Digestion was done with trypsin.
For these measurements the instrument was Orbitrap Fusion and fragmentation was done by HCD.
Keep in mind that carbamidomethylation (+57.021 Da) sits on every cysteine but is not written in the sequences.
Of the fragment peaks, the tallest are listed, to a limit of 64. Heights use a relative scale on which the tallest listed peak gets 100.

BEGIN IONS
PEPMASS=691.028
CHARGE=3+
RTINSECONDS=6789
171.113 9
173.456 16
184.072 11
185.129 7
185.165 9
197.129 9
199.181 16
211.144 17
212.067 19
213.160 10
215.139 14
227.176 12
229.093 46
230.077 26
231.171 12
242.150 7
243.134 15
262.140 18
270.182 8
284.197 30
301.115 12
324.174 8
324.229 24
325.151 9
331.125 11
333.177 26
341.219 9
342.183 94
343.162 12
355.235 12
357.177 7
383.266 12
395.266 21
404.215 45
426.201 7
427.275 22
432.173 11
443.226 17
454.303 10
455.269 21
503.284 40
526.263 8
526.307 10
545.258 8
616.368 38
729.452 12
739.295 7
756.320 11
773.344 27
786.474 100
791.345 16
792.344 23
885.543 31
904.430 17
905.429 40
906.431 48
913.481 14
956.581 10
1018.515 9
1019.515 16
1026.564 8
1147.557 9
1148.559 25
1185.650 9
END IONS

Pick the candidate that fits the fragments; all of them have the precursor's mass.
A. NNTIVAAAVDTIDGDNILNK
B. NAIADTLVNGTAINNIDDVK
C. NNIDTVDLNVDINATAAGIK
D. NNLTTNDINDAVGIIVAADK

It's D: NNLTTNDINDAVGIIVAADK. The matched b and y ions number 2 for A, 0 for B, 2 for C and 13 for D.

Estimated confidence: 99%
Explained peaks: 262.14: y2 | 333.18: y3 | 404.22: y4 | 503.28: y5 | 616.37: y6 | 729.45: y7 | 786.47: y8 | 885.54: y9 | 956.58: y10 | 1185.65: y12 | 229.09: b2 | 443.23: b4 | 773.34: b7 | 913.48: y18-NH3++ | 212.07: b2-NH3 | 325.15: b3-NH3 | 426.20: b4-NH3 | 526.26: b5-H2O | 756.32: b7-NH3 | 171.11: internal AV | 185.17: internal IV-CO | 197.13: internal LT-H2O | 199.18: internal II-CO | 213.16: internal IV | 215.14: internal LT | 227.18: internal II | 230.08: internal ND | 242.15: internal VAA | 270.18: internal VGI | 284.20: internal GII | 301.12: internal NDA | 331.13: internal TND | 341.22: internal AVGI | 343.16: internal NDI | 355.24: internal IVAA | 357.18: internal VAAD | 383.27: internal VGII | 432.17: internal TTND